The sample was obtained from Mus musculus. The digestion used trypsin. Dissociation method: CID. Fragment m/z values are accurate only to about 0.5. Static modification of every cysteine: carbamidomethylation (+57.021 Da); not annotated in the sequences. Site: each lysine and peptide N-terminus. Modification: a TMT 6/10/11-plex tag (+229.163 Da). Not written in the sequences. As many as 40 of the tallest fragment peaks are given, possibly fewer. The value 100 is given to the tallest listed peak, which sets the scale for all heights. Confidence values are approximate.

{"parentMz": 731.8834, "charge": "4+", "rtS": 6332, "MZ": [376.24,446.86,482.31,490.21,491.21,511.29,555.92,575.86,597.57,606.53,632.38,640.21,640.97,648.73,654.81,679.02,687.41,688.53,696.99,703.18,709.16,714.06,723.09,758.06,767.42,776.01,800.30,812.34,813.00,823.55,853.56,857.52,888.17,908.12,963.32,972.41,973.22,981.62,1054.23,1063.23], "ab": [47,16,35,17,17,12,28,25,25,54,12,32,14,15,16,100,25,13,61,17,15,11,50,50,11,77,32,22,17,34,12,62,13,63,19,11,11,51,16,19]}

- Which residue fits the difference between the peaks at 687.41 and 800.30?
  The two peaks differ by 112.89; this matches leucine or isoleucine (L/I), residue mass 113.08.

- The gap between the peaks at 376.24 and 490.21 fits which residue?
  Gap: 113.97 | Match: asparagine (N) | Residue mass: 114.04

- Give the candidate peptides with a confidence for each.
  LATTALYFTYSALEEEMDRNK
Conf.: 99%

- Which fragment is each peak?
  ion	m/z
y1	376.24
y5²⁺	446.86
y2	490.21
y6²⁺	511.29
b8²⁺	555.92
y7²⁺	575.86
y8²⁺	640.21
y14³⁺	654.81
b10-H2O²⁺	679.02
b5	687.41
b5 iso1	688.53
y9²⁺	696.99
y15³⁺	709.16
b12-H2O²⁺	758.06
y11²⁺	776.01
b6	800.30
b13²⁺	823.55
y12²⁺	857.52
b14²⁺	888.17
y13²⁺	908.12
b7	963.32
y14-H2O²⁺	972.41
y14²⁺	981.62
y15²⁺	1063.23

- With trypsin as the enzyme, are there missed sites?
  1, after R19.